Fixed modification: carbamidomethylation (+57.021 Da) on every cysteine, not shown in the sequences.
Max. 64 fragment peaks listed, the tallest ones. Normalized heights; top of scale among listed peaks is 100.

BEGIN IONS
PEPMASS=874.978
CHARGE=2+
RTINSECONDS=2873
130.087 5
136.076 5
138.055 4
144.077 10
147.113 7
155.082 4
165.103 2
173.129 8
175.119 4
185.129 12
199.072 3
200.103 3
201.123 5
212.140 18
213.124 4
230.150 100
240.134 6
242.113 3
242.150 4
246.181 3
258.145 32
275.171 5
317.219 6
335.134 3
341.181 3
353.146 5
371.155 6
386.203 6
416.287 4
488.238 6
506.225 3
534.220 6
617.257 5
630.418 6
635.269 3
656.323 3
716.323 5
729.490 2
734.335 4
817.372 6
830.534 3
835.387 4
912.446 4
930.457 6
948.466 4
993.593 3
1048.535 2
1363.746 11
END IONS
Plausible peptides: unknown

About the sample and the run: The sample originates from Equus caballus. The sample: material: synovial fluid; health: healthy; collection: post mortem, abattoir; extract: ProteoMiner low-abundance protein enrichment, on-bead tryptic digest. The digesting enzyme was trypsin. Which instrument? Q Exactive.